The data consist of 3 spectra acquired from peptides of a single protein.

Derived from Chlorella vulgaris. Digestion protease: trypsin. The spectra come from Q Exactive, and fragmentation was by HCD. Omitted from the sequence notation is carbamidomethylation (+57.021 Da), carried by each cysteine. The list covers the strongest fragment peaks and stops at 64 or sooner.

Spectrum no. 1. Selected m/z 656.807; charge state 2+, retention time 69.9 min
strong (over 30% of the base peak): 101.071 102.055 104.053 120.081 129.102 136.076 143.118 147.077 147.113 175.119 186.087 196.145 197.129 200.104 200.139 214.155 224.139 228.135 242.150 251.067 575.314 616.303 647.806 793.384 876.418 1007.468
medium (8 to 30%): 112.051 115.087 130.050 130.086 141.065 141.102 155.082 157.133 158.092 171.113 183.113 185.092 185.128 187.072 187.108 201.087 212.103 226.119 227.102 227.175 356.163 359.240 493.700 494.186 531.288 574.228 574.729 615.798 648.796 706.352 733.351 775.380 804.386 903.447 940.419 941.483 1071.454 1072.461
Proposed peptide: QLMM(+15.99)SMSEAIR (confidence 0.99)
Ion assignments: a(1) at 101.071, Imm-E at 102.055, Imm-M at 104.053, y(1)-NH3 at 158.092, y(1) at 175.119, a(2) at 214.155, b(2)-H2O at 224.139, b(2) at 242.150, b(3)-NH3 at 356.163, y(3) at 359.240, y(5) at 575.314, precursor-H2O++ at 647.806, y(6) at 706.352, y(7)-H2O at 775.380, y(7) at 793.384, y(8)-CH4SO at 876.418, y(8) at 940.419, y(9)-CH4SO at 1007.468, y(9) at 1071.454, y(9) 13C at 1072.461

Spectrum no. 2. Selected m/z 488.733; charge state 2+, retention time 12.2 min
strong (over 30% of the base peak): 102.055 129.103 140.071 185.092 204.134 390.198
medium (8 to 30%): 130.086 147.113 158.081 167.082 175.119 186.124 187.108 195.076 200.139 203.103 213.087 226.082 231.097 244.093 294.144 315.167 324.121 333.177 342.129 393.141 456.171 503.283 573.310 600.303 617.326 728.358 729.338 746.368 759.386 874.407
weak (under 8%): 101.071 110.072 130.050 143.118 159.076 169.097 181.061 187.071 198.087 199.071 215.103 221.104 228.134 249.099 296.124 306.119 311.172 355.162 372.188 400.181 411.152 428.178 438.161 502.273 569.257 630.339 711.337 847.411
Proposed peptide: ETENIGEGK (confidence 0.99)
Ion assignments: a(1) at 102.055, y(1)-H2O at 129.103, y(1)-NH3 at 130.086, y(1) at 147.113, GE-CO internal at 159.076, y(2)-H2O at 186.124, GE internal at 187.071, y(2)-NH3 at 187.108, NI-CO internal at 200.139, a(2) at 203.103, y(2) at 204.134, b(2)-H2O at 213.087, EN-H2O internal at 226.082, NI internal at 228.134, b(2) at 231.097, EN internal at 244.093, y(3)-H2O at 315.167, y(3) at 333.177, b(3)-H2O at 342.129, y(4)-H2O at 372.188, y(4) at 390.198, b(4)-H2O at 456.171, y(5) at 503.283, b(5)-H2O at 569.257, y(6)-NH3 at 600.303, y(6) at 617.326, y(7)-H2O at 728.358, y(7)-NH3 at 729.338, y(7) at 746.368, y(8) at 847.411

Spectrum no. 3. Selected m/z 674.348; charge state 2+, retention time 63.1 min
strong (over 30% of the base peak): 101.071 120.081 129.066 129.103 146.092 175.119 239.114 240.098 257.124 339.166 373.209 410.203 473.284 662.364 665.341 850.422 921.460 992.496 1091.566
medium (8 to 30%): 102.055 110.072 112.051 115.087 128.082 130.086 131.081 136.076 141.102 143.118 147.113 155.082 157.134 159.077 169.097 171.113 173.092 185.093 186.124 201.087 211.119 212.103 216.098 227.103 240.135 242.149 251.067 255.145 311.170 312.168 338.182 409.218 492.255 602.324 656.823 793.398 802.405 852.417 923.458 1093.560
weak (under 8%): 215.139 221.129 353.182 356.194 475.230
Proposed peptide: QQVAAGMGIYGPR (confidence 0.99)
Ion assignments: a(1) at 101.071, AG internal at 129.066, Imm-Y at 136.076, VA-CO internal at 143.118, GP internal at 155.082, VA internal at 171.113, y(1) at 175.119, b(2)-H2O at 239.114, b(2)-NH3 at 240.098, VAA internal at 242.149, y(2)-NH3 at 255.145, b(2) at 257.124, y(3)-NH3 at 312.168, b(3)-H2O at 338.182, b(3)-NH3 at 339.166, b(3) at 356.194, b(4)-H2O at 409.218, b(4)-NH3 at 410.203, y(4)-NH3 at 475.230, y(4) at 492.255, y(6) at 662.364, precursor-H2O++ at 665.341, y(7) at 793.398, y(8) at 850.422, y(9) at 921.460, y(10) at 992.496, y(11) at 1091.566

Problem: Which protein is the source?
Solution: Sedoheptulose-1,7-bisphosphatase, chloroplastic (D9Q98_005810, A0A9D4Z0Y1).

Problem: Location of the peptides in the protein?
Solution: QLMMSMSEAIR (90-100), QQVAAGMGIYGPR (202-214), ETENIGEGK (243-251).

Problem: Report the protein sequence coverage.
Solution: covered=33; length=386 residues; coverage=9%